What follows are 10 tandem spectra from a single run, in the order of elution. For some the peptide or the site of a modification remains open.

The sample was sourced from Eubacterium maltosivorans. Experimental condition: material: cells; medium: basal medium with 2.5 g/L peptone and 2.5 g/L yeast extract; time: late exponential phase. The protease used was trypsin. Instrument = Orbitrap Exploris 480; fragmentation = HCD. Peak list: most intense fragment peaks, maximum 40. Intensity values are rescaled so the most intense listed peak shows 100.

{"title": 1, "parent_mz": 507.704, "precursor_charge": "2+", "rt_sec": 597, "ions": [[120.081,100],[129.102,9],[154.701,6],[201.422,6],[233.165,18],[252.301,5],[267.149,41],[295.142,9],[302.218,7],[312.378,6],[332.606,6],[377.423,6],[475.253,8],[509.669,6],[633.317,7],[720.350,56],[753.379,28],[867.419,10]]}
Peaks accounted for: no ion series assigned
Peptide candidates: no confident match

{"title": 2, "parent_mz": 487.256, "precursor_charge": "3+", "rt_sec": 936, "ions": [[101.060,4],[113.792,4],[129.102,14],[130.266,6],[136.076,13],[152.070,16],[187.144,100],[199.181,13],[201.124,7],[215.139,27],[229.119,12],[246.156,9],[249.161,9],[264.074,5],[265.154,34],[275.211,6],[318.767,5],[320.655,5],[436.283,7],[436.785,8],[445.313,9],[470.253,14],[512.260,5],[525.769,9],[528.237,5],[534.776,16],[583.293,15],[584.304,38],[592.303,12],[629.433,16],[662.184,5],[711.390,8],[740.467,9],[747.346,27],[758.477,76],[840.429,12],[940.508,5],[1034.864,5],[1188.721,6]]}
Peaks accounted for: no ion series assigned
Peptide candidates: no reliable match

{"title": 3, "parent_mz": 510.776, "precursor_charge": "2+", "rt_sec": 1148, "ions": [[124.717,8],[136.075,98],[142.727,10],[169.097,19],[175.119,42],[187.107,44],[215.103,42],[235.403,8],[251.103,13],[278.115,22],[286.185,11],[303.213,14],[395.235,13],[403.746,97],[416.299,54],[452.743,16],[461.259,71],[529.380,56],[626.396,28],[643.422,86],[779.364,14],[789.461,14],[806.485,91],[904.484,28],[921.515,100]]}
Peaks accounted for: no ion series assigned
Peptide candidates: unknown
Some peaks fit a peptide that may have been co-isolated: VDYNLLKR, 2+, precursor 510.79. Ions: y1 175.119, b2 215.103, y2 303.213, y3 416.299, y4 529.380, y5 643.422, y6 806.485, y7 921.515

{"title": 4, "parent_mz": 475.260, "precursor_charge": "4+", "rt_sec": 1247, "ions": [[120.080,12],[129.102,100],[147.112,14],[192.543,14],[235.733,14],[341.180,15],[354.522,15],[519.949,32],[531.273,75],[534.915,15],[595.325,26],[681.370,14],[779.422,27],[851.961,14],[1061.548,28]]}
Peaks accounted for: no ion series assigned
Peptide candidates: unassigned

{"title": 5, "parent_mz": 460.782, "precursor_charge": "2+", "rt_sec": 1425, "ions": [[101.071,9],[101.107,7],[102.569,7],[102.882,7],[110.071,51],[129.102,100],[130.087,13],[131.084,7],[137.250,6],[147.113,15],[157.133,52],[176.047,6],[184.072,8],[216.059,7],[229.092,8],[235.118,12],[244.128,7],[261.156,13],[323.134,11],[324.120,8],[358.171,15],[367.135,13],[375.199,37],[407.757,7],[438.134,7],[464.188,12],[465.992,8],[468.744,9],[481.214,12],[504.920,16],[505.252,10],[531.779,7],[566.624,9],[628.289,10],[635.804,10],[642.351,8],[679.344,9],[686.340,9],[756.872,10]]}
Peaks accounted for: no ion series assigned
Peptide candidates: no confident match

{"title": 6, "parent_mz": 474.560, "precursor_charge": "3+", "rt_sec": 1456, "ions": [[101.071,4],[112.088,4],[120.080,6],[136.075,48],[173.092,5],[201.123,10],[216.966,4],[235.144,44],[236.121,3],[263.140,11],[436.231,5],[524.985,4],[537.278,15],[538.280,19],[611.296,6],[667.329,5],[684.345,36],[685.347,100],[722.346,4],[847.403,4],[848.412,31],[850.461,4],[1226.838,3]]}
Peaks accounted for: no ion series assigned
Peptide candidates: not identified

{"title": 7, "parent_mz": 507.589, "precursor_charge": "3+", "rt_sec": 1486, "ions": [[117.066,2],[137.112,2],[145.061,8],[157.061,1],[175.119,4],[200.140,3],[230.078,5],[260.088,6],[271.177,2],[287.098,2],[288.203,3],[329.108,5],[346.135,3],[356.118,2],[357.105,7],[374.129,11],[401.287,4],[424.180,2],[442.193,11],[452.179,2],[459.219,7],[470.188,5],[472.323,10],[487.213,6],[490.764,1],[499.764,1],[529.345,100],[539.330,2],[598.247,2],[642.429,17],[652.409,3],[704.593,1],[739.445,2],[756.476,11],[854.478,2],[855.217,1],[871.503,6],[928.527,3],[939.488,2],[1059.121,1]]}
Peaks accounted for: no ion series assigned
Peptide candidates: unassigned
Some peaks fit a peptide that may have been co-isolated: SGDNIGALLR, 2+, precursor 508.28. Ions: b2 145.061, y1 175.119, b3 260.088, y2 288.203, b4 374.129, y3 401.287, y4 472.323, b5 487.213, y5 529.345, y6 642.429, y7 756.476, y8 871.503, y9 928.527

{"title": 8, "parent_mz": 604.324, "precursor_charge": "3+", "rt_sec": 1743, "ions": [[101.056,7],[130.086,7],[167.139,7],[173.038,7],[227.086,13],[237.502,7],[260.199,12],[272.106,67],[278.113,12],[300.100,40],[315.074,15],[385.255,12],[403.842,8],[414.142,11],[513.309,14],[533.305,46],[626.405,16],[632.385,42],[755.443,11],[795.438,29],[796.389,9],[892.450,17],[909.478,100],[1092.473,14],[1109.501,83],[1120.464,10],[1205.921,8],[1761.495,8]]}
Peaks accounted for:
* 385.255 = y3 +PLR
* 513.309 = y4 +Q
* 626.405 = y5 +I
* 755.443 = y6 +E
* 796.389 = b7-H2O
* 909.478 = b8-H2O
Peptide candidates:
  EQGKEELLEEIQPLR (probable)
PTMs: none

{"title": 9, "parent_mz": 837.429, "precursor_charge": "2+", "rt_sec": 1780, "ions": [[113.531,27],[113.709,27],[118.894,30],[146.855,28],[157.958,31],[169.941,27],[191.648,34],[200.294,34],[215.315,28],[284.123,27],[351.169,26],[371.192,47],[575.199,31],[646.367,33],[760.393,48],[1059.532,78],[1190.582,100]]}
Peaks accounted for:
* 760.393 = y8
* 1059.532 = y11 +DAL
* 1190.582 = y12 +M
* 371.192 = b4
Peptide candidates:
  LAGEIMDALNNSGAAVK (probable)
PTMs: none

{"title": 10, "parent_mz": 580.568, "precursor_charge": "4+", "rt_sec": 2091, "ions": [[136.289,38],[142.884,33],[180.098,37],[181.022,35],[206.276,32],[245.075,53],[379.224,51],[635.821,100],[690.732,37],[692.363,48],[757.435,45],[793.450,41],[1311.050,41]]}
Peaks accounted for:
* 757.435 = y7
* 379.224 = y7^2
Peptide candidates:
  GKSTTGEKTMLDTLVPAVETLK (possible)